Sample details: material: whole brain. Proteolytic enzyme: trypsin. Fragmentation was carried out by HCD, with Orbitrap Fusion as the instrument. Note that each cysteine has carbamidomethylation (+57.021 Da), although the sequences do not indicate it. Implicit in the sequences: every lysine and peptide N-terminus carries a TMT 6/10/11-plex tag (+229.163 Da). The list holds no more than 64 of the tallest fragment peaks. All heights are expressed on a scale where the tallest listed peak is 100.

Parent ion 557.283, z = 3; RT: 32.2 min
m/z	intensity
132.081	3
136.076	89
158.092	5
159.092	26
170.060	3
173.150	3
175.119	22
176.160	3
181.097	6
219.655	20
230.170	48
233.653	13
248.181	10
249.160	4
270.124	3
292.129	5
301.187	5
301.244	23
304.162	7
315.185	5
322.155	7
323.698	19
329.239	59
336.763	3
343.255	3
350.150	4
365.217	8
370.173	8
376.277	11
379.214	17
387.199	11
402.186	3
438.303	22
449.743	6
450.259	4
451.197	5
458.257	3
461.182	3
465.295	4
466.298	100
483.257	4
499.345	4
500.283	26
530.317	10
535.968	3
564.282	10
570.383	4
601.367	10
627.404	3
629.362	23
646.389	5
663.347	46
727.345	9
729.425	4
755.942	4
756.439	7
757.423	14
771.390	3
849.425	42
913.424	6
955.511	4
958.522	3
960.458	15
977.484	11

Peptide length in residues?
Length: 10 residues.

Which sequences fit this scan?
VHYQWYLM(+15.99)ER (0.99)

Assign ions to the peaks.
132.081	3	?
136.076	89	Imm-Y
158.092	5	y1-NH3
159.092	26	Imm-W
170.060	3	?
173.150	3	?
175.119	22	y1
176.160	3	?
181.097	6	?
219.655	20	?
230.170	48	whole tag
233.653	13	b2++
248.181	10	?
249.160	4	?
270.124	3	?
292.129	5	int(YQ)
301.187	5	?
301.244	23	a1
304.162	7	y2
315.185	5	b3++
322.155	7	int(WY-CO)
323.698	19	?
329.239	59	b1
336.763	3	?
343.255	3	?
350.150	4	int(WY)
365.217	8	?
370.173	8	?
376.277	11	?
379.214	17	b4++
387.199	11	y3-CH4SO
402.186	3	y8+++
438.303	22	a2
449.743	6	?
450.259	4	?
451.197	5	y3
458.257	3	?
461.182	3	?
465.295	4	?
466.298	100	b2
483.257	4	?
499.345	4	?
500.283	26	y4-CH4SO
530.317	10	?
535.968	3	?
564.282	10	y4
570.383	4	?
601.367	10	a3
627.404	3	?
629.362	23	b3
646.389	5	?
663.347	46	y5-CH4SO
727.345	9	y5
729.425	4	a4
755.942	4	?
756.439	7	?
757.423	14	b4
771.390	3	?
849.425	42	y6-CH4SO
913.424	6	y6
955.511	4	?
958.522	3	?
960.458	15	?
977.484	11	y7-CH4SO